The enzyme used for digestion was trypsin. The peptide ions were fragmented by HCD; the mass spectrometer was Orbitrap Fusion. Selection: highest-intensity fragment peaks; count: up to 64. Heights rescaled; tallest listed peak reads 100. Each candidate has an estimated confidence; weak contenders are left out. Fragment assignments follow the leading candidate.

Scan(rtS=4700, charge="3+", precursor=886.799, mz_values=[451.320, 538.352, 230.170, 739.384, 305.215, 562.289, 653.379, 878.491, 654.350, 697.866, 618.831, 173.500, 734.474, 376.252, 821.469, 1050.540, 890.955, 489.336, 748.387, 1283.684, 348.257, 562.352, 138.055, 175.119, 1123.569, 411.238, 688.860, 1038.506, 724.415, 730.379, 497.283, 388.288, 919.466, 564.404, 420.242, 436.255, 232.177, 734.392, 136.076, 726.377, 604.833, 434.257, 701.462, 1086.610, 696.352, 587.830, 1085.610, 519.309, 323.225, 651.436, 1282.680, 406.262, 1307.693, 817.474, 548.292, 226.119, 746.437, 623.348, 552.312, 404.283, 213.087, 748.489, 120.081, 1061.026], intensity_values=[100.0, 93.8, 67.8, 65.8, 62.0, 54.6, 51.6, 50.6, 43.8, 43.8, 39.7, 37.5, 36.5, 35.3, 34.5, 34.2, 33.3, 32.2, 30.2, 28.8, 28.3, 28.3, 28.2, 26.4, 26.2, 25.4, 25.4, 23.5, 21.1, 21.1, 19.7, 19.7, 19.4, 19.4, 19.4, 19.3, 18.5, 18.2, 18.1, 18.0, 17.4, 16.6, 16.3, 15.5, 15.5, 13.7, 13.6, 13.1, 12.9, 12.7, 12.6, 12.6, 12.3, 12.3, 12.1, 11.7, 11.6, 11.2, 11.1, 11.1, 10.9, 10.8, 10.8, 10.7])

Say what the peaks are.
{"451.320": "y1 +K[+304.2071]", "538.352": "y2 +S", "653.379": "y3 +D", "724.415": "y4 +A", "821.469": "y5 +P", "411.238": "y5 2+", "878.491": "y6 +G", "1050.540": "y8 +GD", "420.242": "b1 +[+304.2071]-D", "1123.569": "b7", "562.289": "b7 2+", "618.831": "b8 2+ +I", "1307.693": "b9 +A", "654.350": "b9 2+", "697.866": "b10 2+ +S", "748.387": "b11 2+ +T", "890.955": "b14 2+ +LGD", "919.466": "b15 2+ +G", "1061.026": "b18 2+ +PAD", "688.860": "b10-H2O 2+", "739.384": "b11-H2O 2+", "226.119": "GPA internal", "120.081": "imm F", "305.215": "tag ion"}

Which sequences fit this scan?
[+304.2071]-DRPSFSEIASTLGDGPADSK[+304.2071] (99%)

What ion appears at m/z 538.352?
The m/z 538.352 peak is y2, meaning the last 2 residues (SK), charge 1+.

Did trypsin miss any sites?
It has none.